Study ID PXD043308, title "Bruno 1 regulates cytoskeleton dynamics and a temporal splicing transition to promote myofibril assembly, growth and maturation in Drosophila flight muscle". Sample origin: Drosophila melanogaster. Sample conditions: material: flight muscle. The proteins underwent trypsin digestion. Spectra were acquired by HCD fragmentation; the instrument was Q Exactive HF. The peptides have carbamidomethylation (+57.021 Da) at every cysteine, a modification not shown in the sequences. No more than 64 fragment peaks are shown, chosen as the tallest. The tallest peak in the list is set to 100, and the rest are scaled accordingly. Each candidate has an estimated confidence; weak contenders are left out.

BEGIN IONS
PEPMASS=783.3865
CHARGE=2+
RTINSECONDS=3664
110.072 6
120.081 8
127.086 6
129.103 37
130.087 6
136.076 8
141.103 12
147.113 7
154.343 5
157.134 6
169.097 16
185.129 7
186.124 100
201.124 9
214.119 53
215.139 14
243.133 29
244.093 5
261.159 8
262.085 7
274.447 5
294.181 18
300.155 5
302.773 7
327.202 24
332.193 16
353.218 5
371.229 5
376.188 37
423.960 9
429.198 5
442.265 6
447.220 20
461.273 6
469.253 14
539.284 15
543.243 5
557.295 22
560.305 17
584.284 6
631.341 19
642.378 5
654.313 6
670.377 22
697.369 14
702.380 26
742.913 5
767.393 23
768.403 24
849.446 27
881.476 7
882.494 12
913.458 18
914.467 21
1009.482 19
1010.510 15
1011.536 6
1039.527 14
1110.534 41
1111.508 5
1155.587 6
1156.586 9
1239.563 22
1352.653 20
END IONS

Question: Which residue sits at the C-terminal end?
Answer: The residue is lysine (K).

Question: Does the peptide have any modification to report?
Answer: Negative.

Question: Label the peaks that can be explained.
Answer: 147.113 is y1 +K, 332.193 is y3 +NA, 447.220 is y4 +D, 560.305 is y5 +L, 631.341 is y6 +A, 702.380 is y7 +A, 849.446 is y8 +F, 1009.482 is y9 +C, 1110.534 is y10 +T, 1239.563 is y11 +E, 1352.653 is y12 +L, 214.119 is b2 +NV, 327.202 is b3 +L, 557.295 is b5 +ET, 129.103 is y1-18, 130.087 is y1-17, 201.124 is y2-17, 539.284 is b5-18, 186.124 is a2, 157.134 is AL-28 internal, 185.129 is AL internal, 215.139 is LE-28 internal, 243.133 is LE internal, 262.085 is TC internal, 300.155 is ALD internal, 120.081 is imm(F)

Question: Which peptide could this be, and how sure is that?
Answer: NVLETCFAALDNAK - near certain

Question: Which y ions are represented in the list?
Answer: y1, y3, y4, y5, y6, y7, y8, y9, y10, y11 and y12.